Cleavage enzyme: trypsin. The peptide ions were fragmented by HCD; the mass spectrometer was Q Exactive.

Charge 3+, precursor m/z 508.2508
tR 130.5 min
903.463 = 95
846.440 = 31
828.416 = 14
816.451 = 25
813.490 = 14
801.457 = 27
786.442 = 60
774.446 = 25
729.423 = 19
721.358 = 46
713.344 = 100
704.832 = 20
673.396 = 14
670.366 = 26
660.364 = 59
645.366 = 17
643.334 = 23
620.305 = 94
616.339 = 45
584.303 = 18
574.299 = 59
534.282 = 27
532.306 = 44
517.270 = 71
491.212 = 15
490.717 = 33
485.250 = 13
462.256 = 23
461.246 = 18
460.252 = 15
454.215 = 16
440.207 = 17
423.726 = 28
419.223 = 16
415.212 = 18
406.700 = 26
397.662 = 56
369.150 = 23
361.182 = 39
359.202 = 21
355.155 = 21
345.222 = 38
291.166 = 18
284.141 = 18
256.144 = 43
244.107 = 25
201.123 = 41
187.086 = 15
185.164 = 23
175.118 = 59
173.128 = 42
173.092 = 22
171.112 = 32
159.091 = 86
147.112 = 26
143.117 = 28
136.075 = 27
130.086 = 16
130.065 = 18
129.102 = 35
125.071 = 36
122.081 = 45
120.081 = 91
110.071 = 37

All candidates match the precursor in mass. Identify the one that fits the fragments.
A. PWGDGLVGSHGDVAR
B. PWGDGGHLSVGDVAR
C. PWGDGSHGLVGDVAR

It's C: PWGDGSHGLVGDVAR. Per candidate, the matched b and y ions number 8 for A, 11 for B and 14 for C.

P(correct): 99%
Fragment ions:
175.118: y1
345.222: y3
460.252: y4
517.270: y5
616.339: y6
729.423: y7
786.442: y8
462.256: y9^2+
534.282: y11^2+
620.305: y13^2+
713.344: y14^2+
284.141: b2
369.150: b7^2+
397.662: b8^2+
704.832: y14-NH3^2+
256.144: a2
110.071: immonium H
159.091: immonium W